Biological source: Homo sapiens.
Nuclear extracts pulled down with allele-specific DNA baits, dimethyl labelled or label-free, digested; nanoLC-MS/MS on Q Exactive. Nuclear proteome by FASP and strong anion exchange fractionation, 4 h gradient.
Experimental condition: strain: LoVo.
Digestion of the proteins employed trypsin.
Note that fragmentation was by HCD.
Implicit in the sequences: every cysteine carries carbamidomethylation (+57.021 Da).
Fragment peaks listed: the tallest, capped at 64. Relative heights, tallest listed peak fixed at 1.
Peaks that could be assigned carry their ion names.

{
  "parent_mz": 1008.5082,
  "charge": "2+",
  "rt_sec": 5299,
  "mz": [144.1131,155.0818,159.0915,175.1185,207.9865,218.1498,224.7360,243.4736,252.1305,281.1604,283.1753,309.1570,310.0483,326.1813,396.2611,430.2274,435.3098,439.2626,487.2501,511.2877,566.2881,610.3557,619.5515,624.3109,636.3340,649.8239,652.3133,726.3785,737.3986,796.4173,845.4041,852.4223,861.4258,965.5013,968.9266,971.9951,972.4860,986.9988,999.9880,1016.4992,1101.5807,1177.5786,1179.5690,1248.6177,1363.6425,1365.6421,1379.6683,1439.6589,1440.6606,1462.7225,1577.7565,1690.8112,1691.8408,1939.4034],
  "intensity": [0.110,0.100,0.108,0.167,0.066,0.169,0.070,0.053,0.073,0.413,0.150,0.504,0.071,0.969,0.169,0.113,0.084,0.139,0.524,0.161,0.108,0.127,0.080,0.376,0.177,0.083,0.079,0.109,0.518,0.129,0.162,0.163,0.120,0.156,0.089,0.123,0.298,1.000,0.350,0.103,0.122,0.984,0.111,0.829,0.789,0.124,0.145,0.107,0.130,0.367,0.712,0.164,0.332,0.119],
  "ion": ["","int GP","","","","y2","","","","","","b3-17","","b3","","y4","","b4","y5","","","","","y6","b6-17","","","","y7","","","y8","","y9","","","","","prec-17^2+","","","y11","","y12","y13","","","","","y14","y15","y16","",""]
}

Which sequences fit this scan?
(carb)-GPKIDVDAPDIDIHGPDAK - very strong